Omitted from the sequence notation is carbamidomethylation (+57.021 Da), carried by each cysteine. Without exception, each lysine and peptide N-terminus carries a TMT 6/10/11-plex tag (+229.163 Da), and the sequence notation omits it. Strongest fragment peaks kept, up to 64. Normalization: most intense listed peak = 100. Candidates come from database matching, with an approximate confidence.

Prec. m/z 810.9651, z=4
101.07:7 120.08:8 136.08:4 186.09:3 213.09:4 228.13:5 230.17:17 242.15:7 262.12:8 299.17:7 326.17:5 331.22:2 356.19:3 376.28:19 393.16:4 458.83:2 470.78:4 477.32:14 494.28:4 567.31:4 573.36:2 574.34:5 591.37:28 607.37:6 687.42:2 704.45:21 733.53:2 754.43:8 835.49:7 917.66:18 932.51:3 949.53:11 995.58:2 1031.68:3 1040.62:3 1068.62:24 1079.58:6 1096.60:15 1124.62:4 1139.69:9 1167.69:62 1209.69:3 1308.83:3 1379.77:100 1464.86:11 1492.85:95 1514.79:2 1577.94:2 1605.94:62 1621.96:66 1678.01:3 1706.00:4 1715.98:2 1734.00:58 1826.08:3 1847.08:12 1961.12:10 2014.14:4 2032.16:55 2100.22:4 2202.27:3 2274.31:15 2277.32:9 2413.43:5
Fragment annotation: y1 (376.28), y2 (477.32), y3 (591.37), y4 (704.45), y5 (835.49), y6 (949.53), y7 (1096.60), y8 (1209.69), y11++ (754.43), b4++ (470.78), b5 (1068.62), b6 (1167.69), b8 (1379.77), b9 (1492.85), b10 (1605.94), b11 (1734.00), b12 (1847.08), b13 (1961.12), b14 (2032.16), y3-H2O (573.36), y3-NH3 (574.34), y4-NH3 (687.42), y6-NH3 (932.51), y7-NH3 (1079.58), b11-H2O (1715.98), b14-H2O (2014.14), b16-H2O (2274.31), a5 (1040.62), a6 (1139.69), a9 (1464.86), a10 (1577.94), a11 (1706.00), internal NA (186.09), internal PD (213.09), internal QV (228.13), internal LQ (242.15), internal FN (262.12), internal LNA (299.17), internal PDI (326.17), internal QLN (356.19), internal FNM (393.16), internal PDILQ (567.31), imm(Q) (101.07), imm(F) (120.08), cleaved tag (230.17)
Peptide: KHSEQVPDILQLNAIFNMLNTK
Match confidence: confident
Alternatives: n/a
Modified residues: only the fixed ones; Formula: C137[13C]12H245N34[15N]3O40S; Precursor error: +0.1 ppm; Explained intensity: 84%; Backbone bonds with an ion: 17 of 21; Species: Homo sapiens; Neutral mass: 3239.831 Da

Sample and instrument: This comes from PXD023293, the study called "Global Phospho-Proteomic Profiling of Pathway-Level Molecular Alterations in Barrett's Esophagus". The origin of the sample is Homo sapiens. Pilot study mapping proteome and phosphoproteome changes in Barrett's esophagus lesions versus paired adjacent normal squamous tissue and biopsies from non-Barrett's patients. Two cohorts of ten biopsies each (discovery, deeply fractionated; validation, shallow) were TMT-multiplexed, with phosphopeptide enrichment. Experimental condition: material: esophageal biopsy; multiplexed: Barrett's esophagus, paired adjacent normal and non-Barrett's control biopsies. Protease for the digest: trypsin. Instrument = Q Exactive HF-X. Peaks come from MaxQuant's processed lists, in which most multiply charged fragments are given as 1+.